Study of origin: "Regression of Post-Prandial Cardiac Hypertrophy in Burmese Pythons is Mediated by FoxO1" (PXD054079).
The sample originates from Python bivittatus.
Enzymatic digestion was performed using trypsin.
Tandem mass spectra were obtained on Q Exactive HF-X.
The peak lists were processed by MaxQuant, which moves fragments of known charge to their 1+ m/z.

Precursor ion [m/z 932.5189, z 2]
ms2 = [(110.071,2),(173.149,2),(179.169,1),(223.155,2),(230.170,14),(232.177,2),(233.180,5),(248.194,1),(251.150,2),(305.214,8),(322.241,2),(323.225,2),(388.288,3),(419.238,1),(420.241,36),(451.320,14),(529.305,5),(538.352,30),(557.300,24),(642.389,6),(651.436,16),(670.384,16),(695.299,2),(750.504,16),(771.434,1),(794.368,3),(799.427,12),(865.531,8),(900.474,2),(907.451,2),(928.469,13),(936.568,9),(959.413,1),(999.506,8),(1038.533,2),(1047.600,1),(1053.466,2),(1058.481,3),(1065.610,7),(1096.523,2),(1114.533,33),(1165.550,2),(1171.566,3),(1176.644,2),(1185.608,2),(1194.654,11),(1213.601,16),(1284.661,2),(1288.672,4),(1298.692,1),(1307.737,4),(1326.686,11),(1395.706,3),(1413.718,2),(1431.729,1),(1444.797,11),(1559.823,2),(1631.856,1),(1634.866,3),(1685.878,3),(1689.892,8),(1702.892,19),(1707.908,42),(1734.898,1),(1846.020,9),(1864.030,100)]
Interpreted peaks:
  110.071 imm(H)
  223.155 int. HI-CO
  251.150 int. HI
  305.214 intact tag
  420.241 b1
  451.320 y1
  529.305 a2
  538.352 y2
  557.300 b2
  642.389 a3
  651.436 y3
  670.384 b3
  750.504 y4
  771.434 a4
  799.427 b4
  865.531 y5
  900.474 a5
  928.469 b5
  936.568 y6
  999.506 b6
  1047.600 y7-H2O
  1065.610 y7
  1096.523 b7-H2O
  1114.533 b7
  1176.644 y8-H2O
  1185.608 a8
  1194.654 y8
  1213.601 b8
  1298.692 a9
  1307.737 y9
  1326.686 b9
  1395.706 b10-H2O
  1413.718 b10
  1444.797 y10
  1864.030 precursor
Suggested sequence: [TMTpro]-DHIEEADVISK[TMTpro] [99%]
Modified residues: a TMTpro tag on the N-terminus and a TMTpro tag on K11 | Chemical formula: C69[13C]14H136N16[15N]4O27 | Intensity explained: 75% | Cleavages seen: 10 of 10 | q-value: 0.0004 | Protein: Laminin subunit alpha-2 (LAMA2, A0A9F5ICV6) | Position in protein: 1392-1402 | Species: Python bivittatus | Measured neutral mass: 1863.023 Da | Order taken from the database: none